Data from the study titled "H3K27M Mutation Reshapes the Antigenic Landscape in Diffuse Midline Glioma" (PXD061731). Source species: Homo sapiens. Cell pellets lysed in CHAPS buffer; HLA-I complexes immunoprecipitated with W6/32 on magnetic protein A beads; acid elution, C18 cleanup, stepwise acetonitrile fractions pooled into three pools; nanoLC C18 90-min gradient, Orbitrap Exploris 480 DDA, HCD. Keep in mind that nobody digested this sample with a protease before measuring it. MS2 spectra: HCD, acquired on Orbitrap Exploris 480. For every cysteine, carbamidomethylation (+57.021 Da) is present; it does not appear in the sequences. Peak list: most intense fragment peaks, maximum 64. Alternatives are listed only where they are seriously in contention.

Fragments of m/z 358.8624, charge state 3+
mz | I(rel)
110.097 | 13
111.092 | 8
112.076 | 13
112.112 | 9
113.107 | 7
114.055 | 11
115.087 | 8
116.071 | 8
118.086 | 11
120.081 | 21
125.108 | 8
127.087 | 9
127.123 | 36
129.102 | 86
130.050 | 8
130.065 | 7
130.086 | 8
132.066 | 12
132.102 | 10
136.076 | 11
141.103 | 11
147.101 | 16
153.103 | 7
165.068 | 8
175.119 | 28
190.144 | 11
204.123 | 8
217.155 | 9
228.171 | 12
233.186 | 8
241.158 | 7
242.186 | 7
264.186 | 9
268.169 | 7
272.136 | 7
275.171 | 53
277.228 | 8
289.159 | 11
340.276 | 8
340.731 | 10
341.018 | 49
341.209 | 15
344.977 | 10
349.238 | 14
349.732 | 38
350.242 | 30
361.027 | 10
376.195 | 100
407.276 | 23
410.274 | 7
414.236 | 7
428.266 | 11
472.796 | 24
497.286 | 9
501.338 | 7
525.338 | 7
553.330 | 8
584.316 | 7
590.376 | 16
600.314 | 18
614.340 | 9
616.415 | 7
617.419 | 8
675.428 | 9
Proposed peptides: {"KLWDGVSNR": 0.99}
PTMs: none | Molecular formula: C47H75N15O14 | Matched intensity: 18% | Backbone bonds with an ion: 6 of 8 | Source protein: Cleavage stimulation factor subunit 1 (CSTF1, Q05048) | Taxon: Homo sapiens | Stretches of unproven order: K1-L2, D4-G5
Peak labels: y1 175.119, y2 289.159, y3 376.195, b2 242.186, b3 428.266, b5 600.314, y2-NH3 272.136